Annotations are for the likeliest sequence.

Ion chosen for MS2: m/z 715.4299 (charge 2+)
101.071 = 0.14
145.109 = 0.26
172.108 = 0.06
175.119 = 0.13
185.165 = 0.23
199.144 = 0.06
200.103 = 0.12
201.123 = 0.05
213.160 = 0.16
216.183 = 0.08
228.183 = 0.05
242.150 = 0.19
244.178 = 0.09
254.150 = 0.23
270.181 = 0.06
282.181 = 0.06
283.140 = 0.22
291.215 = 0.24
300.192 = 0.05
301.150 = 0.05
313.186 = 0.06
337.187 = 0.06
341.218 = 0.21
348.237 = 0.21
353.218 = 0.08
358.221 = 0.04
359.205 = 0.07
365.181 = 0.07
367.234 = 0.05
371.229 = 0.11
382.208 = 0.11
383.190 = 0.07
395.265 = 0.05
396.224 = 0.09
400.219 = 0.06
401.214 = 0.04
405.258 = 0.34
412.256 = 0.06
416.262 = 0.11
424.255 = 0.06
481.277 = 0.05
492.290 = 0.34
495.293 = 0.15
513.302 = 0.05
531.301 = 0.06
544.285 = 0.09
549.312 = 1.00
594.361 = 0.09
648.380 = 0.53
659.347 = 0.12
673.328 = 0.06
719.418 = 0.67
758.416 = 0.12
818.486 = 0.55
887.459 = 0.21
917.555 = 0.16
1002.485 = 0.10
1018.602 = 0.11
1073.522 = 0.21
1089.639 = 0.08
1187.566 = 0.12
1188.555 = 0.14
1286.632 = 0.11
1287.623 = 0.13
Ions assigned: [(101.071, "imm Q"), (145.109, "whole tag"), (172.108, "int QA-28"), (185.165, "a2"), (199.144, "int VV"), (200.103, "int QA"), (201.123, "int TV"), (213.160, "b2"), (242.150, "int LQ"), (270.181, "int VVA"), (282.181, "int TVV-18"), (283.140, "int QAT-18"), (291.215, "y1"), (300.192, "int TVV"), (301.150, "int QAT"), (313.186, "int LQA"), (341.218, "b3"), (348.237, "y2"), (371.229, "int ATVV"), (400.219, "int QATV"), (405.258, "y3"), (412.256, "b4"), (492.290, "y4"), (495.293, "b5-18"), (513.302, "b5"), (531.301, "y5-18"), (549.312, "y5"), (594.361, "b6-18"), (648.380, "y6"), (719.418, "y7"), (818.486, "y8"), (917.555, "y9"), (1018.602, "y10"), (1089.639, "y11")]
First choice: VLQATVVAVGSGGK[+144.1021]
Conf.: 0.99
Formula: C60[13C]3H112N17[15N]O19; Precursor mass error: +2.1 ppm; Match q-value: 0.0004; Neutral mass: 1428.845 Da

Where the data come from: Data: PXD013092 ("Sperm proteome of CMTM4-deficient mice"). The sample was prepared from Mus musculus. Recorded for this sample: material: sperm; itraq mix: Cmtm4 knockout and wild type. Digestion: trypsin. The peptides were measured on Q Exactive.